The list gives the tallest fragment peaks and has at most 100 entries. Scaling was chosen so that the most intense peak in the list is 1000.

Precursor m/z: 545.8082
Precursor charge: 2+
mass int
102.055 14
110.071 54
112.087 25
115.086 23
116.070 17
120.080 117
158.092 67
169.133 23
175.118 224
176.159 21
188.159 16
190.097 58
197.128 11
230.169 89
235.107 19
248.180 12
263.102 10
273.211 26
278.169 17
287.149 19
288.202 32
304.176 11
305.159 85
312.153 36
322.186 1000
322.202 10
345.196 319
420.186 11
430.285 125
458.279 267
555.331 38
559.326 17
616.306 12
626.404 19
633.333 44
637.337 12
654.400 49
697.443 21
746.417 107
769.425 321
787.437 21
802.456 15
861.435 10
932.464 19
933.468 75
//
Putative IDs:
#1 [TMT6plex]-DIPVDFR (0.99)
Mods: a TMT 6/10/11-plex tag on the N-terminus | Calculated monoisotopic mass: 1089.6021 Da | Precursor mass error: -0.3 ppm | Explained intensity: 86% | Species: Nematostella vectensis | Measured neutral mass: 1089.602 Da
Explained peaks: immonium R-NH3 112.087, immonium F 120.080, y1-NH3 158.092, internal-PV-CO 169.133, y1 175.118, internal-PV 197.128, cleaved tag 230.169, internal-DF-CO 235.107, internal-DF 263.102, y2-H2O 304.176, y2-NH3 305.159, internal-PVD 312.153, y2 322.186, b1 345.196, y3-NH3 420.186, a2 430.285, b2 458.279, b3 555.331, y5-NH3 616.306, a4 626.404, y5 633.333, b4 654.400, y6 746.417, b5 769.425

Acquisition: The sample under study is from Nematostella vectensis. Enzyme: trypsin. Spectrometer: Q Exactive.